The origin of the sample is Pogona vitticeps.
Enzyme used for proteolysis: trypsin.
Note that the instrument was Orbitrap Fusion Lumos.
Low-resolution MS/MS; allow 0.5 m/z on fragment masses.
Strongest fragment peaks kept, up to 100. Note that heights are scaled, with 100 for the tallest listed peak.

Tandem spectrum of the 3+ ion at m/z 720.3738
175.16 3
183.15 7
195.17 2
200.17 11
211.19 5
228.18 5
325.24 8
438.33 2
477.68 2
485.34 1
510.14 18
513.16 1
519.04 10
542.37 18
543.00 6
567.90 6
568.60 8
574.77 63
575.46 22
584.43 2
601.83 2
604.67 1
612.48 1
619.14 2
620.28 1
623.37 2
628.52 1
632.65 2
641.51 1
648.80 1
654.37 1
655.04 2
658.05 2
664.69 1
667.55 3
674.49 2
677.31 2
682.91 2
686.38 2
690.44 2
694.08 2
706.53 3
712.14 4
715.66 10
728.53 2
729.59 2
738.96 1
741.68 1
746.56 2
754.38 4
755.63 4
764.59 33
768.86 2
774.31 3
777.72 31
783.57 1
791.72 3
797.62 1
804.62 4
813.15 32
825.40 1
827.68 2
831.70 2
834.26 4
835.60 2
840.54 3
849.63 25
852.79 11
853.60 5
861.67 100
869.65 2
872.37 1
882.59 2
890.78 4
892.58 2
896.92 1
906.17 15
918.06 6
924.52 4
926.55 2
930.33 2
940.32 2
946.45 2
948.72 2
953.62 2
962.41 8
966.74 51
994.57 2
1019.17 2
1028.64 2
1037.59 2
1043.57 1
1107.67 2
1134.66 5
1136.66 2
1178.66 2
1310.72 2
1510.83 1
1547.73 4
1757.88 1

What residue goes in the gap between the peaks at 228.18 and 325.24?
Measured gap 97.06 versus residue mass 97.05: a match to proline (P).

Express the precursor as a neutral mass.
The expression (m/z − 1.00728) × 3 evaluates to 2158.100 Da.

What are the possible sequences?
{"NLPLPPPPPPRGGDLMGYDR": "very strong, 99%"}

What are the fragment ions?
y1 = 175.16, y6 = 754.38, y11^2+ = 619.14, y12^2+ = 667.55, y13^2+ = 715.66, y13^3+ = 477.68, y14^2+ = 764.59, y15^2+ = 813.15, y15^3+ = 542.37, y16^2+ = 861.67, y16^3+ = 574.77, y17^2+ = 918.06, y18^2+ = 966.74, b2 = 228.18, b3 = 325.24, b6 = 632.65, b7 = 729.59, y5-18 = 623.37, y14-18^2+ = 755.63, b2-17 = 211.19, a2 = 200.17, y4 or y14^3+ = 510.14, y16-18^2+ or y16-17^2+ = 852.79

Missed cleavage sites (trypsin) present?
The number of missed sites is 1: after R11.

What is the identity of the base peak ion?
For m/z 861.67, the assignment is y16^2+: the last 16 residues (PPPPPPRGGDLMGYDR), charge 2+.

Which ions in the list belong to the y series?
y1, y6, y11, y12, y13, y14, y15, y16, y17 and y18.

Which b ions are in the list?
b2, b3, b6 and b7.